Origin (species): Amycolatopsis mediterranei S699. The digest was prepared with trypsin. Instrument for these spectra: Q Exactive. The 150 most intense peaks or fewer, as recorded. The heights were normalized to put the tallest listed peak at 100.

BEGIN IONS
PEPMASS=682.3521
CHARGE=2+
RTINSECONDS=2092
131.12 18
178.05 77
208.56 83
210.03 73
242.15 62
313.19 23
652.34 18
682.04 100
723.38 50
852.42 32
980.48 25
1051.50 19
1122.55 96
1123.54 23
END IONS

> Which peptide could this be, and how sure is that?
LQAAQEAATSFAR
Confidence: 0.99

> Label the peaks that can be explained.
652.34 = y6 | 723.38 = y7 | 852.42 = y8 | 980.48 = y9 | 1051.50 = y10 | 1122.55 = y11 | 242.15 = b2 | 313.19 = b3 | 1123.54 = y11 isotope

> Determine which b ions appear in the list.
b2 and b3.

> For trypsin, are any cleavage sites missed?
The peptide contains none.

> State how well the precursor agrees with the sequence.
Error in ppm: +0.3 (calculated m/z 682.3519).

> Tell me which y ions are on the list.
y6, y7, y8, y9, y10 and y11.